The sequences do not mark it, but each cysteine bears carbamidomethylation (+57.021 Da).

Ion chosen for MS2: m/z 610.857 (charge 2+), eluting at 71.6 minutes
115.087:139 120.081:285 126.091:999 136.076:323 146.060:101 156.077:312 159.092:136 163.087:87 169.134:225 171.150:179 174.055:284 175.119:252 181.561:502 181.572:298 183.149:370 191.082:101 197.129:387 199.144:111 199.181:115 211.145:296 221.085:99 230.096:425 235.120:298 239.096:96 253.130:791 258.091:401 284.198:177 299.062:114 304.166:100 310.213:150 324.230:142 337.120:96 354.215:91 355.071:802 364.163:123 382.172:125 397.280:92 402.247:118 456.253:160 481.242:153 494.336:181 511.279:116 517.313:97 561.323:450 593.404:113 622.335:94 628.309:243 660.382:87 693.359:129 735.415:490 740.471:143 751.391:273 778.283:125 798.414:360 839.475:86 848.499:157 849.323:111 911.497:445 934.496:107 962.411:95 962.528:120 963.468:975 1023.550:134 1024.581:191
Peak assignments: 156.077 is y1 | 253.130 is y2 | 382.172 is y3 | 481.242 is y4 | 628.309 is y5 | 798.414 is y6 | 911.497 is y7 | 456.253 is y7^2+ | 1024.581 is y8 | 561.323 is y9^2+ | 197.129 is b2 | 310.213 is b3 | 593.404 is b5 | 740.471 is b6 | 235.120 is y2-H2O | 364.163 is y3-H2O | 169.134 is a2 | 324.230 is int. PII | 397.280 is int. IIK[Acetyl] | 494.336 is int. PIIK[Acetyl] | 120.081 is F immonium | 126.091 is K(ac)-NH3 immonium
Matches:
* VPIIK[Acetyl]FVEPH	0.99
Share of listed intensity explained: 41% | Protein's organism: Saccharomyces cerevisiae | Measured neutral mass: 1219.699 Da | Order not shown by the fragments: none

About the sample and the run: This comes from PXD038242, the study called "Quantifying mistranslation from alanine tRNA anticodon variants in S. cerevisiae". The biological source of the sample is Saccharomyces cerevisiae. The sample: material: cells; medium: medium lacking leucine and uracil. The digestion used trypsin. Fragmentation: HCD; instrument: Orbitrap Eclipse.